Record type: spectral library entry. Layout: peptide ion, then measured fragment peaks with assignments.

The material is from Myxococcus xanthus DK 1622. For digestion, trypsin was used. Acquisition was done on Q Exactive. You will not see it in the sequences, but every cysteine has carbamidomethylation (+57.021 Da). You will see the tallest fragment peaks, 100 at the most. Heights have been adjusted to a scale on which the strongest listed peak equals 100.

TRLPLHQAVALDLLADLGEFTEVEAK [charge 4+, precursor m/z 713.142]
'201.123': 6 y2-NH3
'218.150': 6 y2
'300.156': 14 internal-ALD
'321.681': 6
'347.193': 4 y3
'446.261': 4 y4
'459.269': 7 b8²⁺
'508.802': 13 b9²⁺
'509.312': 4
'544.320': 14 b10²⁺
'545.298': 4
'575.301': 5 y5
'600.869': 7 b11²⁺
'642.359': 21
'658.378': 100 b12²⁺
'676.350': 16 y6
'711.370': 4 y13²⁺
'714.920': 46 b13²⁺
'718.427': 6 b6
'771.458': 7 b14²⁺
'823.419': 20 y7
'864.497': 25 b16²⁺
'883.435': 5
'947.485': 7
'952.490': 6
'1009.485': 55 y9
'1237.592': 6 y11
'2618.080': 5
P(correct): 0.99

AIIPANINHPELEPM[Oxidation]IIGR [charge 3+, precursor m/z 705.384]
'147.076': 16
'147.113': 7
'157.134': 87 a2
'169.097': 14
'173.129': 7
'175.119': 20 y1
'183.078': 8
'185.129': 100 b2
'185.165': 25
'199.180': 5
'201.124': 8
'213.160': 15
'215.139': 7
'217.082': 8
'227.102': 7
'232.140': 7 y2
'234.109': 23
'249.123': 8
'252.109': 8
'253.191': 8
'274.187': 8
'277.118': 11
'282.181': 5 internal-IPA
'283.140': 25 internal-PAN
'298.213': 11 b3
'318.177': 7
'345.224': 8 y3
'351.702': 18 y6²⁺
'356.708': 6
'368.229': 10
'392.220': 9
'396.226': 10 internal-IPAN
'437.215': 9
'479.242': 8
'493.240': 6
'493.754': 6
'510.266': 10 internal-PANIN
'512.296': 14
'550.272': 6
'558.273': 8
'574.783': 7
'575.289': 8
'585.314': 7
'585.813': 11 b11²⁺
'586.306': 7
'606.317': 29 y16³⁺
'611.364': 13
'615.301': 7
'619.332': 15
'630.303': 8
'633.336': 9
'638.400': 20 y6-CH4SO
'647.325': 43 internal-PANINH
'654.342': 6 y11²⁺
'662.327': 11
'679.365': 6 y12-CH4SO²⁺
'702.396': 27 y6
'711.364': 6 y12²⁺
'712.411': 29
'729.381': 8
'732.406': 7
'761.394': 10
'767.909': 6 y13²⁺
'792.925': 6 y14-CH4SO²⁺
'824.928': 17 y14²⁺
'825.481': 13
'828.444': 8 y15-CH4SO²⁺
'831.444': 7 y7
'841.461': 8
'860.444': 18 y15²⁺
'863.463': 7
'868.458': 11
'876.973': 59 y16-CH4SO²⁺
'900.455': 13 y16-NH3²⁺
'908.973': 77 y16²⁺
'919.521': 12
'920.009': 6
'924.459': 8
'925.467': 17
'933.511': 9 y17-CH4SO²⁺
'938.569': 6
'944.533': 10 b9
'954.458': 6
'965.510': 7 y17²⁺
'966.017': 12 y17²⁺+i
'1027.530': 5
'1028.535': 8
'1038.547': 8
'1073.575': 6 y9
'1077.480': 11
'1106.620': 44 y10-CH4SO
'1115.541': 13
'1170.620': 51 b11
'1176.558': 19
'1196.607': 17
'1243.674': 8 y11-CH4SO
'1244.655': 5
'1289.641': 10
'1307.679': 8 y11
'1357.722': 6 y12-CH4SO
P(correct): 0.99